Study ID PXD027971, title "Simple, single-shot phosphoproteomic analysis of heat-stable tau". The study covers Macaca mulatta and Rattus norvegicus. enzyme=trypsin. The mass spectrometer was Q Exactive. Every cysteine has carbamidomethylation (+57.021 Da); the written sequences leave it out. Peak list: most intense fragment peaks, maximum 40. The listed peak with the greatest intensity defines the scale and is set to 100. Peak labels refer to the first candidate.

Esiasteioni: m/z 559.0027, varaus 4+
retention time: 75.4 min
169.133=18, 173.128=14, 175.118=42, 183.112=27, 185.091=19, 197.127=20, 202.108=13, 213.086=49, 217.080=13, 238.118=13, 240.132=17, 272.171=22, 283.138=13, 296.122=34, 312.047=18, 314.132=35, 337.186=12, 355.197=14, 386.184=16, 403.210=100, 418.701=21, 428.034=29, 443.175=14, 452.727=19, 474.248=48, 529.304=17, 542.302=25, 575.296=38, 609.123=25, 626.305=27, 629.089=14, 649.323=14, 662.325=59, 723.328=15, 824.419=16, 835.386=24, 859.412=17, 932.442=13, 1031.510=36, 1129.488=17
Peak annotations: 175.12 = y1 +R, 403.21 = y3 +PM, 202.11 = y3²⁺, 474.25 = y4 +A, 575.30 = y5 +T, 662.33 = y6 +S, 197.13 = b2 +VP, 355.20 = b4 +SA, 1129.49 = b11, 386.18 = y3-NH3, 337.19 = b4-H2O, 835.39 = b9-H3PO4, 932.44 = b10-H3PO4, 1031.51 = b11-H3PO4, 169.13 = a2, 185.09 = internal PS, 213.09 = internal PD, 217.08 = internal DT, 283.14 = internal PGQ, 296.12 = internal PDT-H2O, 314.13 = internal PDT, 443.18 = internal PDTE
Possible sequences:
#1 VPSAPGQES(ph)PVPDTESTAPMR (confidence 0.80)
#2 VPSAPGQESPVPDT(ph)ESTAPMR (confidence 0.10)
#3 VPS(ph)APGQESPVPDTESTAPMR (confidence 0.05)